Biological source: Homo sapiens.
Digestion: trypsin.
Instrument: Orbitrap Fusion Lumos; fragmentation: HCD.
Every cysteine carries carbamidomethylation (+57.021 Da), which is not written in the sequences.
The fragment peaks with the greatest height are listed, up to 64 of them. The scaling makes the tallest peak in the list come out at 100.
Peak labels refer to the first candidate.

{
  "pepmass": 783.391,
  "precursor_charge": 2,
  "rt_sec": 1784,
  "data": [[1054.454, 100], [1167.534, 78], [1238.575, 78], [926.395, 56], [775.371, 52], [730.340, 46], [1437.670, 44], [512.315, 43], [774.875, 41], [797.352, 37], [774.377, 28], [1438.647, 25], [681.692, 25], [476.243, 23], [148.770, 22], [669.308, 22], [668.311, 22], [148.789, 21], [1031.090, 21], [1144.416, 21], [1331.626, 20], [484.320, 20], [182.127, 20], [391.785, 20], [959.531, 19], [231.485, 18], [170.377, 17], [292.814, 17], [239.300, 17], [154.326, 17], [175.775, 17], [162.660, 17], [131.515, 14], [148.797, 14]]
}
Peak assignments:
* 668.311 = y(5)
* 797.352 = y(6) +E
* 926.395 = y(7) +E
* 1054.454 = y(8) +Q
* 1167.534 = y(9) +L
* 1238.575 = y(10) +A
* 1437.670 = y(12) +AQ
* 512.315 = b(5)
* 182.127 = b(2)-H2O
* 484.320 = a(5)
* 774.377 = precursor-H2O²⁺
* 774.875 = precursor-NH3²⁺
* 775.371 = precursor-NH3²⁺ 13C
ID: KAQALQEECGYLR (0.99)
Modified residues: only the fixed ones
Bond coverage: 7 of 12
Species: Homo sapiens
Stretches of unproven order: A2-Q3, C9-R13